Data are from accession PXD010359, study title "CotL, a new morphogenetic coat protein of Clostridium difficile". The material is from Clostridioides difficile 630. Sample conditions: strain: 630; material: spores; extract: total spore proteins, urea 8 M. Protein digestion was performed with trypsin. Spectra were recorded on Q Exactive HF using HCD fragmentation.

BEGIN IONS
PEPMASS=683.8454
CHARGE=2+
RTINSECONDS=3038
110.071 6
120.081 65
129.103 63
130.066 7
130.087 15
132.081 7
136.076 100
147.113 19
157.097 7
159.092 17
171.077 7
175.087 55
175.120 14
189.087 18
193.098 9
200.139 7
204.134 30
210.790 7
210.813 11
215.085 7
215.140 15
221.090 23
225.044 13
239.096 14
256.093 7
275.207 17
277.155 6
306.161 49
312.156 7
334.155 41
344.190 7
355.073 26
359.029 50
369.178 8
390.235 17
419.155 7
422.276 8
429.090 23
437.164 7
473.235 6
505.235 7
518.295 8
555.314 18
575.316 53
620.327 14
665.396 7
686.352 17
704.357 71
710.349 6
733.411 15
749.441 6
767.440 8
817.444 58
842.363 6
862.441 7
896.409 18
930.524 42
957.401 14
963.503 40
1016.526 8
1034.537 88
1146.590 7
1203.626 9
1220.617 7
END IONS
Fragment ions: 147.113 is y1; 204.134 is y2; 518.295 is y6; 575.316 is y7; 704.357 is y8; 817.444 is y9; 930.524 is y10; 1146.590 is y12; 1203.626 is y13; 221.090 is b2; 437.164 is b4; 129.103 is y1-H2O; 130.087 is y1-NH3; 686.352 is y8-H2O; 419.155 is b4-H2O; 193.098 is a2; 136.076 is imm(Y)
ID: YGN[Deamidated]TLIEGGSGIGK
Conf.: 98%
Competing matches: none in contention
PTMs: deamidation on N3; Calculated monoisotopic mass: 1365.6776 Da; Bonds covered: 9 of 13; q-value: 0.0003; Protein match: DNA helicase, UvrD/REP type (CD630_13300, Q18BJ7); Position in protein: 206-219; Protein's organism: Clostridioides difficile; Stretches of unproven order: N3-T4, G9-I12